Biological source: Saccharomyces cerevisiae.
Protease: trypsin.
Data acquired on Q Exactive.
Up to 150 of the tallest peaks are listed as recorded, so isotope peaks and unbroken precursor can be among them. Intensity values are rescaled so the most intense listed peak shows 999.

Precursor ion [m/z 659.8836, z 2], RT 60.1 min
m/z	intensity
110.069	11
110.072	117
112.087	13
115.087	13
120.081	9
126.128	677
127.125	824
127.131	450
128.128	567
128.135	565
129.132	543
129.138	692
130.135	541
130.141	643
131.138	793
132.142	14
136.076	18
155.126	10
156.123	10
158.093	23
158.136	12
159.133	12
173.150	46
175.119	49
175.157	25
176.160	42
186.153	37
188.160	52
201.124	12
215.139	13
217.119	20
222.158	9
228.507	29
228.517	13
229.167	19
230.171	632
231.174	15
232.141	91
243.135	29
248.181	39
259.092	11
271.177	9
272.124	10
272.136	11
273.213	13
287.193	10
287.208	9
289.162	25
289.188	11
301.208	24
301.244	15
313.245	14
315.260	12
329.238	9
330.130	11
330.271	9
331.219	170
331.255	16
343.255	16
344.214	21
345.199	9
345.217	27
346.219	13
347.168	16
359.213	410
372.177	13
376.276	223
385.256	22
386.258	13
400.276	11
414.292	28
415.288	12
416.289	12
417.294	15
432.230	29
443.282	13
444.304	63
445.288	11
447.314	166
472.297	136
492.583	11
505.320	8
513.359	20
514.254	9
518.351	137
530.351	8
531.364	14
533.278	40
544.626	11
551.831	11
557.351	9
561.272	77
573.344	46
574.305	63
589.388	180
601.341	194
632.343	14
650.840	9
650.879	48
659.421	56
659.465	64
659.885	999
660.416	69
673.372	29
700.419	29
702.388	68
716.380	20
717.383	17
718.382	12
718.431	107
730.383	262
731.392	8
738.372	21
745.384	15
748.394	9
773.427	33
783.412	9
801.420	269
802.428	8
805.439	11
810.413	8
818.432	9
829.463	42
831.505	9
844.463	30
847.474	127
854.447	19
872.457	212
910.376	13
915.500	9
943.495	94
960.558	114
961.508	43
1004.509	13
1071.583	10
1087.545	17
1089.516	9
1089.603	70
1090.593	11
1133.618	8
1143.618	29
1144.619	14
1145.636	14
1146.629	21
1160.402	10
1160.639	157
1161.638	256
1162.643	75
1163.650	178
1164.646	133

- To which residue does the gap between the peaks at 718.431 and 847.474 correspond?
  Between the peaks lies a gap of 129.043, matching glutamate (E), for which the residue mass is 129.043.

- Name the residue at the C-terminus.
  Lysine (K)

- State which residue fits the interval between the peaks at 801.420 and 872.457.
  Observed 71.037, residue mass 71.037, matched to alanine (A).

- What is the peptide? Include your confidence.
  1. [TMT6plex]-EIEEAAAK[TMT6plex] [0.99]

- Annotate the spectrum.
  126.128  tag reporter
127.125  tag reporter
127.131  tag reporter
128.128  tag reporter
128.135  tag reporter
129.132  tag reporter
129.138  tag reporter
130.135  tag reporter
130.141  tag reporter
131.138  tag reporter
132.142  tag reporter 13C
215.139  int IE-CO
230.171  tag ion
231.174  tag ion 13C
243.135  int IE
259.092  int EE
272.124  int EAA
330.130  int EEA
331.219  a1
359.213  b1
372.177  int IEE
376.276  y1
444.304  a2
447.314  y2
472.297  b2
518.351  y3
573.344  a3
589.388  y4
601.341  b3
650.879  precursor-H2O++
659.885  precursor++
700.419  y5-H2O
702.388  a4
718.431  y5
730.383  b4
731.392  b4 13C
773.427  a5
783.412  b5-H2O
801.420  b5
802.428  b5 13C
829.463  y6-H2O
844.463  a6
847.474  y6
854.447  b6-H2O
872.457  b6
915.500  a7
943.495  b7
960.558  y7

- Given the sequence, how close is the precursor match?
  Theory gives m/z 659.8846; the error is then -1.5 ppm.

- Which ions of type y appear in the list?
  y1, y2, y3, y4, y5, y6 and y7.

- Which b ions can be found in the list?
  b1, b2, b3, b4, b5, b6 and b7.

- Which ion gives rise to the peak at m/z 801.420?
  That's b5 at m/z 801.420, in other words the first 5 residues (EIEEA), charge 1+.